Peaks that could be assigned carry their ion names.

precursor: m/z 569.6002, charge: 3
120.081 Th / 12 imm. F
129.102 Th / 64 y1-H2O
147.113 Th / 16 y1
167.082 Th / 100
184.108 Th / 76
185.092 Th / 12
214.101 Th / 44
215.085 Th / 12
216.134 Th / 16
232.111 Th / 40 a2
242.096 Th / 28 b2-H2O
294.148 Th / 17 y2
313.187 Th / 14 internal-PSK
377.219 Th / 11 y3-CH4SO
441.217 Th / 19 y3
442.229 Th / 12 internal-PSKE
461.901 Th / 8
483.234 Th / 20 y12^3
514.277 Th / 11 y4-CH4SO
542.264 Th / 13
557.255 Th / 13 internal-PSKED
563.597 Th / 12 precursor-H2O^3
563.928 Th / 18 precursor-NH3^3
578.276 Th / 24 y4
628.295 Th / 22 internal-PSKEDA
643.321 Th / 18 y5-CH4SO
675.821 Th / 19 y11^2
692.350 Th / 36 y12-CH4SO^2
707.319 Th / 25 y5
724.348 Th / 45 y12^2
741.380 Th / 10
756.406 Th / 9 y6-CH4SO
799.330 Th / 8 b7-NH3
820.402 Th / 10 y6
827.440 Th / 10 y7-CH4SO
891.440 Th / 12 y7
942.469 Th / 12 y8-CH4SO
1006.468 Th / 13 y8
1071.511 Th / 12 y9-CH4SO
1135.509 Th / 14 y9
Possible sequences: {"QMPSKEDAIEHFM(ox)K": "secure, 99%"}
Molecular formula: C73H115N19O24S2
Calculated mass: 1705.7804 Da
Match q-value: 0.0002
Protein: Poly [ADP-ribose] polymerase 1 (PARP1, P09874)
Species: Homo sapiens

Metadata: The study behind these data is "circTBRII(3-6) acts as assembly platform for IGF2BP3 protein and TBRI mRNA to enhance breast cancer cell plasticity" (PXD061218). The sample was obtained from Homo sapiens. The sample: strain: MDA-MB-231; material: cell lysate; extract: RNA pull-down with biotinylated antisense probe, on-bead tryptic digest. Proteins were proteolysed with trypsin. Instrument: Orbitrap Exploris 480, HCD.